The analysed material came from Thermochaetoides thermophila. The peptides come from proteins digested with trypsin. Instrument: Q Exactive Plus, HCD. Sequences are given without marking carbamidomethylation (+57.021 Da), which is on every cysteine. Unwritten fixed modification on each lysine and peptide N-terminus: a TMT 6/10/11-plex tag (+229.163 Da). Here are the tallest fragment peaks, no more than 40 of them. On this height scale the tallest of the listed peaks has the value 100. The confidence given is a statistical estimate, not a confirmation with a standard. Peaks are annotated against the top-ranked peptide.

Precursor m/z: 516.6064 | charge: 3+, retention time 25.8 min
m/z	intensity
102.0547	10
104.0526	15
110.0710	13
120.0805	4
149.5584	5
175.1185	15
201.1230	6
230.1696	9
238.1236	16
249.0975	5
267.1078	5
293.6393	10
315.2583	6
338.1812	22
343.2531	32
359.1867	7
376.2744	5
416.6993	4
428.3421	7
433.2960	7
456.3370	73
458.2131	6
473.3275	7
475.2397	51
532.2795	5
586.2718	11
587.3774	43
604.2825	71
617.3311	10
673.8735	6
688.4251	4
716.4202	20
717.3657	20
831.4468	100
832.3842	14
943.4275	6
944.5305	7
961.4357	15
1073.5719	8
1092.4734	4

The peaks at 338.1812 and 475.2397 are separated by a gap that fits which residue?
Between the peaks lies a gap of 137.0585, matching histidine (H), for which the residue mass is 137.0589.

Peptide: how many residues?
Its length is 10 residues.

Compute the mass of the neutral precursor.
1546.797 Da; that is (m/z − 1.00728) times 3.

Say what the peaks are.
175.1185 (y1 +R); 338.1812 (y2 +Y); 475.2397 (y3 +H); 238.1236 (y3²⁺); 604.2825 (y4 +E); 717.3657 (y5 +I); 359.1867 (y5²⁺); 416.6993 (y6²⁺ +D); 961.4357 (y7 +E); 1092.4734 (y8 +M); 343.2531 (b1 +L); 456.3370 (b2 +I); 587.3774 (b3 +M); 716.4202 (b4 +E); 831.4468 (b5 +D); 944.5305 (b6 +I); 1073.5719 (b7 +E); 458.2131 (y3-NH3); 586.2718 (y4-H2O); 293.6393 (y4-H2O²⁺); 943.4275 (y7-H2O); 315.2583 (a1); 428.3421 (a2); 688.4251 (a4); 249.0975 (int(EH-H2O)); 267.1078 (int(EH)); 102.0547 (immonium E); 104.0526 (immonium M); 110.0710 (immonium H); 230.1696 (whole tag)

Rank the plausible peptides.
LIMEDIEHYR
Match confidence: very strong

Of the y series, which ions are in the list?
y1, y2, y3, y4, y5, y6, y7 and y8.

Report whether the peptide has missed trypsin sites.
It has none.

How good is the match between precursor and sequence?
By calculation the m/z is 516.6078, which means an error of -2.8 ppm.